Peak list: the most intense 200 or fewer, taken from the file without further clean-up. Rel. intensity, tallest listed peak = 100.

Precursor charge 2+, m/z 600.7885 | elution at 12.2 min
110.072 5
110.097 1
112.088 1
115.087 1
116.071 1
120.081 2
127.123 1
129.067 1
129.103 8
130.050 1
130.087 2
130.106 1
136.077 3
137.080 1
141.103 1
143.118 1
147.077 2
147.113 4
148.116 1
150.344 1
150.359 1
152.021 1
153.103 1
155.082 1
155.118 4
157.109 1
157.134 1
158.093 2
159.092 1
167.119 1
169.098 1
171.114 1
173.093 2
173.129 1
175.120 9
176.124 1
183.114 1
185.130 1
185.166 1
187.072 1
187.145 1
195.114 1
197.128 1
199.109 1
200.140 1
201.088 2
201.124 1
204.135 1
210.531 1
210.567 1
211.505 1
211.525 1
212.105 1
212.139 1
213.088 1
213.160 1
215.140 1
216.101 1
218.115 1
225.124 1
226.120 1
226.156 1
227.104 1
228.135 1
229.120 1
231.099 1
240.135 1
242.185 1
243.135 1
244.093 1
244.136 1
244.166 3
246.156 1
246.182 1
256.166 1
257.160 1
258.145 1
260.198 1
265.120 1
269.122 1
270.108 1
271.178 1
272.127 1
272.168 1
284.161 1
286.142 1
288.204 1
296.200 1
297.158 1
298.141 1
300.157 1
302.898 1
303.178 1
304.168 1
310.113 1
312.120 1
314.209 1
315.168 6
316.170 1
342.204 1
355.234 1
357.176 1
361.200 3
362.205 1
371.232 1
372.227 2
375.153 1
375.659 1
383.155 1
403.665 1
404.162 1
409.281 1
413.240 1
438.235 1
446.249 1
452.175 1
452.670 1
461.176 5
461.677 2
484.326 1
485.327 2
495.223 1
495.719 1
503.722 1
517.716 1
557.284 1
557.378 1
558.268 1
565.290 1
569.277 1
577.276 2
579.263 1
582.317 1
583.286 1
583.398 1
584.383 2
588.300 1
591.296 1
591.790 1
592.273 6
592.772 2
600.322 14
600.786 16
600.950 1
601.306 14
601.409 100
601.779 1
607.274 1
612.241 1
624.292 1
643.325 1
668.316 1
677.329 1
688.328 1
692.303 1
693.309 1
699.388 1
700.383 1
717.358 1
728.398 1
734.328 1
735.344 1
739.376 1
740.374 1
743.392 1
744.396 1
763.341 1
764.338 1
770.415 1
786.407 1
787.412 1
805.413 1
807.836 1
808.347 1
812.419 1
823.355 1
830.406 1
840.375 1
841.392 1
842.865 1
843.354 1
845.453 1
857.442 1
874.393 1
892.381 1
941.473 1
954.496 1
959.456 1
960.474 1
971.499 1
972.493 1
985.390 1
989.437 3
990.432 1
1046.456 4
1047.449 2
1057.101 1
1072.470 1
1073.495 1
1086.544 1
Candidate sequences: {"(+26.02)-KGPEADSEWR": 0.85}
Calculated monoisotopic mass: 1199.5571 Da
Explained intensity: 19%
Backbone bonds with an ion: 8 of 9
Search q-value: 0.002
Protein: Eukaryotic translation initiation factor 3 subunit A (EIF3A, Q14152)
Protein positions: 901-910
Organism: Homo sapiens
Measured neutral mass: 1199.562 Da
Order not fixed by the main ion series: S7-E8
Interpreted peaks: 175.120: y1, 361.200: y2, 577.276: y4, 692.303: y5, 763.341: y6, 892.381: y7, 989.437: y8, 495.223: y8(2+), 1046.456: y9, 155.118: b1, 212.139: b2, 438.235: b4, 840.375: b8, 157.109: y1-H2O, 158.093: y1-NH3, 195.114: b2-NH3, 607.274: b6-NH3, 823.355: b8-NH3, 127.123: a1, 591.790: prec-H2O(2+), 592.273: prec-NH3(2+), 600.786: prec(2+), 298.141: int(PEA), 112.088: immonium R-NH3, 159.092: immonium W, 176.124: y1+i, 362.205: y2+i, 592.772: prec-NH3(2+)+i, 693.309: y5+i, 764.338: y6+i, 990.432: y8+i

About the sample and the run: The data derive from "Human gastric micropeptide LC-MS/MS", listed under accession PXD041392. The material is from Homo sapiens. Enzyme: trypsin. The peptide ions were fragmented by HCD; the mass spectrometer was Orbitrap Fusion Lumos.